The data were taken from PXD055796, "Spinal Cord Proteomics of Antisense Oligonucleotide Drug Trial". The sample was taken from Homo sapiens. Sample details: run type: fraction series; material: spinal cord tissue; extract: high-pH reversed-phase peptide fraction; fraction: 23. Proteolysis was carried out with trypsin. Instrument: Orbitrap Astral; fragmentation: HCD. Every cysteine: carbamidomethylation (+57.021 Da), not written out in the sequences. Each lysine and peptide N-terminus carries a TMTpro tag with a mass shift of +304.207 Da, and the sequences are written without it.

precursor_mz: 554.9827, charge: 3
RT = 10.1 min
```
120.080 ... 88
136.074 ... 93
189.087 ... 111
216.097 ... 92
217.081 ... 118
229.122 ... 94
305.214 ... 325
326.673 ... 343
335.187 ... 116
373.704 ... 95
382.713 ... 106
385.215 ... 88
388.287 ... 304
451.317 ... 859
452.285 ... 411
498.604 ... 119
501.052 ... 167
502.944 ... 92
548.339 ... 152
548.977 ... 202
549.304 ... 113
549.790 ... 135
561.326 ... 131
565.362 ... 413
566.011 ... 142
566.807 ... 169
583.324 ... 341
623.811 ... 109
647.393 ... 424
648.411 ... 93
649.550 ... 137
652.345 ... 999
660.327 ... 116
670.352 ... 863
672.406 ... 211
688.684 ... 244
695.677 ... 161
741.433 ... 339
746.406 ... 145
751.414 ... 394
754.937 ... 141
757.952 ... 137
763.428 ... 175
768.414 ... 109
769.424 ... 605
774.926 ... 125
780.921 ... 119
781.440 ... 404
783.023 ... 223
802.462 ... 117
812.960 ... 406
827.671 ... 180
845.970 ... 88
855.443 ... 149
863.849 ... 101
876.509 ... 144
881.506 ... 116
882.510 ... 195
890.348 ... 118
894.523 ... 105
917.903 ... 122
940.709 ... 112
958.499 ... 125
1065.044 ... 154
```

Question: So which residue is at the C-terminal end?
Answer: Lysine (K).

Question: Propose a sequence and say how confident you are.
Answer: FMSVLDTNK
Conf.: 0.99
Lower-ranked matches: none

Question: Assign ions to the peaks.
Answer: imm F (120.080), DT-CO internal (189.087), TN internal (216.097), DT internal (217.081), intact tag (305.214), y4-NH3^2 (382.713), y1 (451.317), b1 (452.285), y2-NH3 (548.339), p-H2O^3 (548.977), p-NH3^3 (549.304), y2 (565.362), b2 (583.324), y3-H2O (648.411), b3-H2O (652.345), b3 (670.352), a4 (741.433), b4-H2O (751.414), y4-H2O (763.428), b4 (769.424), y4 (781.440), y5-H2O (876.509), b5 (882.510), y5 (894.523)

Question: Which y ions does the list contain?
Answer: y1, y2, y4 and y5.

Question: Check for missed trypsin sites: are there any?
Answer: No.

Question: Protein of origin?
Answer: Protein S100-A3 (S100A3, P33764), residues 58 to 66.